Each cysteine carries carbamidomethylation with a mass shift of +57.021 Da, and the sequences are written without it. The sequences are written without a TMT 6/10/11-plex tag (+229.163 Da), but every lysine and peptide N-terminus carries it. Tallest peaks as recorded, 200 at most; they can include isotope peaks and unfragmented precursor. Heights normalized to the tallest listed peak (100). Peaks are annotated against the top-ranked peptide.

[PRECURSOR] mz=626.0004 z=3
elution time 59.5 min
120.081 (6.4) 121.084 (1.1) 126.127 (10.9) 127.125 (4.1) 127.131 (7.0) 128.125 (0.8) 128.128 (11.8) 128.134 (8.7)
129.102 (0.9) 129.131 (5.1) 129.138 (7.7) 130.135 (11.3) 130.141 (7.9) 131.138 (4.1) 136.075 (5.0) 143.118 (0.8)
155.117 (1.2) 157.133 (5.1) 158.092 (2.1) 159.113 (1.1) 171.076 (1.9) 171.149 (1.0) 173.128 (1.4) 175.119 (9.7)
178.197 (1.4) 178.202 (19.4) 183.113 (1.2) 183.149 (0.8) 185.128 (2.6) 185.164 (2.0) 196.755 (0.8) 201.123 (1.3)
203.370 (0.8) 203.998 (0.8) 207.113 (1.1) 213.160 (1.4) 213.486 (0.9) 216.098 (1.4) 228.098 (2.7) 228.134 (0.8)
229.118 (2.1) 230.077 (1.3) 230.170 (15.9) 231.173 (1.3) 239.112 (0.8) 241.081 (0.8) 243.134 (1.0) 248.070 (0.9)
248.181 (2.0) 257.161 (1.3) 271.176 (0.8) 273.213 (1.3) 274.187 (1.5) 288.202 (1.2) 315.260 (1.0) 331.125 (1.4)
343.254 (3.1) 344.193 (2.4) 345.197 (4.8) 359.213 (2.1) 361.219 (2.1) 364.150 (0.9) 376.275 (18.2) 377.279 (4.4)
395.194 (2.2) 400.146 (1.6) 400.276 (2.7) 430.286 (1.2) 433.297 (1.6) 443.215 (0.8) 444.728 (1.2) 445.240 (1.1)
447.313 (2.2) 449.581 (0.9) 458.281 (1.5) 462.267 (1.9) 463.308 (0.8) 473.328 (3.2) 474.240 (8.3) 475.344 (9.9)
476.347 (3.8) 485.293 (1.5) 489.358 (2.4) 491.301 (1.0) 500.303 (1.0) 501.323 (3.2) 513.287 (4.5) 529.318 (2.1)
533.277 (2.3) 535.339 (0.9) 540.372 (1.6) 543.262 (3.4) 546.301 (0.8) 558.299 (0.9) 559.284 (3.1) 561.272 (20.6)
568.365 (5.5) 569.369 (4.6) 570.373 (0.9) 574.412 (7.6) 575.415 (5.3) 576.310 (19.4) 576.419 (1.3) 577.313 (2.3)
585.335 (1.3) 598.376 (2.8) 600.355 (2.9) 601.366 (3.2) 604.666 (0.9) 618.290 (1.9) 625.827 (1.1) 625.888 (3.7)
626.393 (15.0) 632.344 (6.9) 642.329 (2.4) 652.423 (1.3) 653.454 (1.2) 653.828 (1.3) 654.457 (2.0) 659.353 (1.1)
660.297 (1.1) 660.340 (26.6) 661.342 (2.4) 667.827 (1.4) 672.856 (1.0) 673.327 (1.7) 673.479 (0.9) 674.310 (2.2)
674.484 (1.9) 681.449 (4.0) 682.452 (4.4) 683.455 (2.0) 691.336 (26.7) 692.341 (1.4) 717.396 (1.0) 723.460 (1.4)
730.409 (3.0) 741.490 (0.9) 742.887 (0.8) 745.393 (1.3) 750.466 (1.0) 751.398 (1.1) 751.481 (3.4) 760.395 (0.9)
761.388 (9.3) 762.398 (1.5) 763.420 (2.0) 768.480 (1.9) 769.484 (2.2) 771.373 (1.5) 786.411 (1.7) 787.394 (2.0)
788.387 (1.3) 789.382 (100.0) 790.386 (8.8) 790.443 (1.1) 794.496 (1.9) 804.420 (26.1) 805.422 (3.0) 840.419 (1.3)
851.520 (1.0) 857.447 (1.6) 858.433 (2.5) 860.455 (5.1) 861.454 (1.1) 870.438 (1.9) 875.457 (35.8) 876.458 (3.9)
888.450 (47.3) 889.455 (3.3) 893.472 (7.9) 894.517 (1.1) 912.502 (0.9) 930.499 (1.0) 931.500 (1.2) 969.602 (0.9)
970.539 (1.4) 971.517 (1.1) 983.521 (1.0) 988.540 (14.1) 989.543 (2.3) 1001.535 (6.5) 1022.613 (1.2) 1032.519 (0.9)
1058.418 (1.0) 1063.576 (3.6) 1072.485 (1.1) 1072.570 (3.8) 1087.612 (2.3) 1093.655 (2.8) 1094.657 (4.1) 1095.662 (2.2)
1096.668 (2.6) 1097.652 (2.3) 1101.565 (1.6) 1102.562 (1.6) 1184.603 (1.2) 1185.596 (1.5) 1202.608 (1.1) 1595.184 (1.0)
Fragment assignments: 175.119 y1; 274.187 y2; 361.219 y3; 462.267 y4; 576.310 y5; 691.336 y6; 804.420 y7; 875.457 y8; 988.540 y9; 1087.612 y10; 359.213 b1; 474.240 b2; 561.272 b3; 660.340 b4; 789.382 b5; 888.450 b6; 1001.535 b7; 1072.570 b8; 158.092 y1-NH3; 257.161 y2-NH3; 344.193 y3-NH3; 445.240 y4-NH3; 558.299 y5-H2O; 559.284 y5-NH3; 673.327 y6-H2O; 674.310 y6-NH3; 786.411 y7-H2O; 787.394 y7-NH3; 857.447 y8-H2O; 858.433 y8-NH3; 970.539 y9-H2O; 971.517 y9-NH3; 543.262 b3-H2O; 642.329 b4-H2O; 771.373 b5-H2O; 870.438 b6-H2O; 983.521 b7-H2O; 533.277 a3; 632.344 a4; 761.388 a5; 860.455 a6; 157.133 internal-LA-CO; 185.128 internal-LA; 185.164 internal-VL-CO; 201.123 internal-VE-CO; 213.160 internal-VL; 216.098 internal-NT; 229.118 internal-VE; 230.077 internal-DN; 331.125 internal-DNT; 230.170 tag ion; 126.127 tag reporter; 127.125 tag reporter; 127.131 tag reporter; 128.125 tag reporter; 128.128 tag reporter; 128.134 tag reporter; 129.131 tag reporter; 129.138 tag reporter; 130.135 tag reporter; 130.141 tag reporter; 131.138 tag reporter; 231.173 tag ion iso1; 577.313 y5 iso1; 661.342 b4 iso1; 692.341 y6 iso1; 762.398 a5 iso1; 790.386 b5 iso1; 805.422 y7 iso1; 861.454 a6 iso1; 876.458 y8 iso1; 889.455 b6 iso1; 989.543 y9 iso1
Peptide matches:
#1 EDSVEVLAIDNTSVR (confident)
Elemental formula: C76[13C]4H135N20[15N]O30 | Explained intensity: 65% | Species: Mus musculus | Residues whose order the peaks leave open: none
Likely co-fragmented peptide: DIAAYIK, charge 2, m/z 626.39; its peaks: 376.275 y1; 458.281 b2; 489.358 y2; 529.318 b3; 600.355 b4; 652.423 y3; 723.460 y4; 763.420 b5; 794.496 y5

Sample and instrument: Source organism: Mus musculus. The sample: run type: fraction series; material: liver; genotype: Hlcs floxed; time: 24 h fasted; tmt mix: eGFP-injected control and iCre-injected Hlcs liver knockout; fraction: 9. Proteins were digested with trypsin. These are HCD spectra acquired on Orbitrap Fusion Lumos.